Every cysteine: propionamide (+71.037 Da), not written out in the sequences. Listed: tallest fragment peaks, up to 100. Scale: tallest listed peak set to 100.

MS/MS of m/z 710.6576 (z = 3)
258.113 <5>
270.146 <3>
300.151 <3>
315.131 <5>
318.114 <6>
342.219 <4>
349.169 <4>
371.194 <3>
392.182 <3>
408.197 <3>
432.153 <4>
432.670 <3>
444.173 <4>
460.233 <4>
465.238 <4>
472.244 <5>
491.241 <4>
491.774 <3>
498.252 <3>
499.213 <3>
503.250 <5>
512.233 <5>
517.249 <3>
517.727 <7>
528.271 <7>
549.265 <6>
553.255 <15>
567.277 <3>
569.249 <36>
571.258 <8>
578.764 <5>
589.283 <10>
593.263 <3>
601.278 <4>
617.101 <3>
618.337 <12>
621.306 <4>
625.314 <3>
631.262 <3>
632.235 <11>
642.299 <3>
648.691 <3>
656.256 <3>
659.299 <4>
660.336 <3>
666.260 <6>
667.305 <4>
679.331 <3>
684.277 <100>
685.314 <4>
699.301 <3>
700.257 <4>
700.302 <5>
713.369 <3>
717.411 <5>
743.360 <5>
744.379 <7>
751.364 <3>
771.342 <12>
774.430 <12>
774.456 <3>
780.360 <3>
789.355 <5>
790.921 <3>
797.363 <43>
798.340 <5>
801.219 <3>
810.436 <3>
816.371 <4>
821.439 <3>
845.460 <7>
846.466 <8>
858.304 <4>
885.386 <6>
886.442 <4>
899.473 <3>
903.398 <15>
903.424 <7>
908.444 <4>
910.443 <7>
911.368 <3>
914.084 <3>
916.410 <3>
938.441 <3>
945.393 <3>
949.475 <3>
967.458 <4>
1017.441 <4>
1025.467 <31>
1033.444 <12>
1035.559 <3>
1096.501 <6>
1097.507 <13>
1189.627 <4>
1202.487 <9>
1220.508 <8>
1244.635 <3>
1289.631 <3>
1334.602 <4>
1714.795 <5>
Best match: TSSLAEAENMADLIDGYCR, firm, 99%
Mods: only the fixed ones | Formula: C87H140N24O34S2 | Precursor error: +4.9 ppm | Intensity explained: 49% | Protein's organism: Homo sapiens | Observed mass: 2128.951 Da | Order not fixed by the main ion series: T1-A5, A7-E8, C18-R19
Fragment annotation: b3-H2O (258.113) | AEN internal (315.131) | MAD internal (318.114) | y2 (349.169) | b4-H2O (371.194) | NMAD internal (432.153) | EAEN internal (444.173) | b5 (460.233) | y3 (512.233) | y4 (569.249) | b6 (589.283) | b7-H2O (642.299) | y5-H2O (666.260) | y5 (684.277) | y13^2+ (771.342) | b8 (789.355) | y6 (797.363) | b9-H2O (885.386) | b9 (903.398) | y7 (910.443) | y8 (1025.467) | y9 (1096.501) | b12-H2O (1202.487) | b12 (1220.508)

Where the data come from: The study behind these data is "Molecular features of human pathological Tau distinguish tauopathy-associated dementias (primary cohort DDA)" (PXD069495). The sample was taken from Homo sapiens. Sample details: material: cerebral cortex; clinical group: chronic traumatic encephalopathy; extract: sarkosyl-insoluble fraction. The protease used was trypsin. Instrument | timsTOF Pro.